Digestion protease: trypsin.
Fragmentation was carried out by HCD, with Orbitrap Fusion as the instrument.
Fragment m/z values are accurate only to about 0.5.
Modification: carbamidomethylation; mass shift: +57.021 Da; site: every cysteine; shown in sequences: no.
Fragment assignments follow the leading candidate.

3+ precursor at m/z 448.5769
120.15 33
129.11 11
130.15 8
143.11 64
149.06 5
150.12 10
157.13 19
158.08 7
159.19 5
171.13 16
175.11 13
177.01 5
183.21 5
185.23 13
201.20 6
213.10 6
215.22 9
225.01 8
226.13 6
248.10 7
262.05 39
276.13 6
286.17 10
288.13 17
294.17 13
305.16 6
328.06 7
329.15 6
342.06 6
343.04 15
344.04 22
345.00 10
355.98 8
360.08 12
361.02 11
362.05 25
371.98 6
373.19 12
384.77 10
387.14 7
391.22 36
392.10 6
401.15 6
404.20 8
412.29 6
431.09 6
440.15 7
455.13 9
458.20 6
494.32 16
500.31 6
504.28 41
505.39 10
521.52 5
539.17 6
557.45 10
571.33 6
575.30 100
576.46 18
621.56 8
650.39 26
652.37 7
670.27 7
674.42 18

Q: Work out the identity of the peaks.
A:
* 175.11 = y1
* 262.05 = y2
* 391.22 = y3
* 504.28 = y4
* 575.30 = y5
* 288.13 = y5(2+)
* 674.42 = y6
* 171.13 = b2
* 670.27 = b7
* 157.13 = y1-H2O
* 373.19 = y3-H2O
* 652.37 = b7-H2O
* 143.11 = a2
* 392.10 = y3+i
* 505.39 = y4+i
* 576.46 = y5+i

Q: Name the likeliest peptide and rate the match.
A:
#1 GIVDGDLVALESR (confidence 0.99)

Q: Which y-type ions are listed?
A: y1, y2, y3, y4, y5 and y6.